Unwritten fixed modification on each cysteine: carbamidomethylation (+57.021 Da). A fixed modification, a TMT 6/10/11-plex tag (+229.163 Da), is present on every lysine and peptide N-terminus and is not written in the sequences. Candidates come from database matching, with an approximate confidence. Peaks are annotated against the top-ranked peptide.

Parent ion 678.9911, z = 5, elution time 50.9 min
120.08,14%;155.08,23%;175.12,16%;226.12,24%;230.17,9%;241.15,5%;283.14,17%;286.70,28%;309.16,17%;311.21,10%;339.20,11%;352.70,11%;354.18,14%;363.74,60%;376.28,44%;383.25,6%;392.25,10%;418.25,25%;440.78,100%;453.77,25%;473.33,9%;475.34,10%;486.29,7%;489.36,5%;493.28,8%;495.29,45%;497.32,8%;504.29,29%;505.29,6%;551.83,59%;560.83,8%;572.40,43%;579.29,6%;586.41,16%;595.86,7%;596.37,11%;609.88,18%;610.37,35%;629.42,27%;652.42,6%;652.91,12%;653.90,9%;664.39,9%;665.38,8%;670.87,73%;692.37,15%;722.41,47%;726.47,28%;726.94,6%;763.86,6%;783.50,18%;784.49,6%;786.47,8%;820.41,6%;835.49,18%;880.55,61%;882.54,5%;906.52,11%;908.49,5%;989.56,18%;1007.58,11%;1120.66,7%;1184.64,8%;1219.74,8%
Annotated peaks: 376.28 is y1, 475.34 is y2, 572.40 is y3, 286.70 is y3²⁺, 629.42 is y4, 726.47 is y5, 363.74 is y5²⁺, 783.50 is y6, 392.25 is y6²⁺, 880.55 is y7, 440.78 is y7²⁺, 497.32 is y8²⁺, 609.88 is y11²⁺, 786.47 is y15²⁺, 665.38 is b5, 722.41 is b6, 835.49 is b7, 906.52 is b8, 1007.58 is b9, 1120.66 is b10, 1219.74 is b11, 989.56 is b9-H2O, 155.08 is internal PG, 226.12 is internal APG, 283.14 is internal PGQ, 309.16 is internal PGPG, 339.20 is internal PGAL, 354.18 is internal PGQA, 493.28 is internal PGALPG, 230.17 is cleaved tag
Best candidate: GPPPSGIATLVSGIAGGGTPGQAPGALPGPGPVK
Probability correct: 99%
Modifications: only the fixed ones
Calculated mass: 3389.9077 Da
Share of listed intensity explained: 58%
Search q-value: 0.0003
Observed mass: 3389.919 Da
Order not shown by the fragments: G1-S5, S12-T19, P20-A23, P24-A26

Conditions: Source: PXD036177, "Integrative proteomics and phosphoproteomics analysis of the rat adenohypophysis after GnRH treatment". Species sampled: Rattus norvegicus. Recorded for this sample: material: adenohypophysis; multiplexed conditions: negative control and GnRH (gonadorelin) treated. Proteins were cut into peptides with trypsin. These are HCD spectra acquired on Q Exactive HF.